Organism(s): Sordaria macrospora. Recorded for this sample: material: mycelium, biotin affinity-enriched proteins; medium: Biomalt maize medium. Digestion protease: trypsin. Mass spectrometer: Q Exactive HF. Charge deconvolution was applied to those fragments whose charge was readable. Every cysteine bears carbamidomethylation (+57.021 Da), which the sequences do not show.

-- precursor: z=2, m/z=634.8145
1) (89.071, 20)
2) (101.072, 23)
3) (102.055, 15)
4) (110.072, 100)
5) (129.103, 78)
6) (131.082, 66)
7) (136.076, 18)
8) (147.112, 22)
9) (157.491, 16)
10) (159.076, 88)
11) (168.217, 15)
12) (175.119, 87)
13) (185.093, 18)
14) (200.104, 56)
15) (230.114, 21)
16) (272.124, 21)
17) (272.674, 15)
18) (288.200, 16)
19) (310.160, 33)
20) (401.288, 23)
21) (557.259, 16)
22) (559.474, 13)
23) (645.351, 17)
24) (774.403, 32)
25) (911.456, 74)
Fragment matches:
175.12 y1 +R
288.20 y2 +L
401.29 y3 +L
645.35 y5 +ED
774.40 y6 +E
911.46 y7 +H
159.08 b2 +SA
230.11 b3 +A
131.08 a2
200.10 internal AQ
101.07 imm(Q)
102.06 imm(E)
110.07 imm(H)
Peptide call: SAAQHEEDLLR [99%]
Theoretical neutral mass: 1267.6157 Da
Error: -1.0 ppm
Intensity explained: 68%
Bond coverage: 8 of 10
Taxon: Sordaria macrospora
Neutral mass: 1267.614 Da
Order not shown by the fragments: S1-A2, E7-D8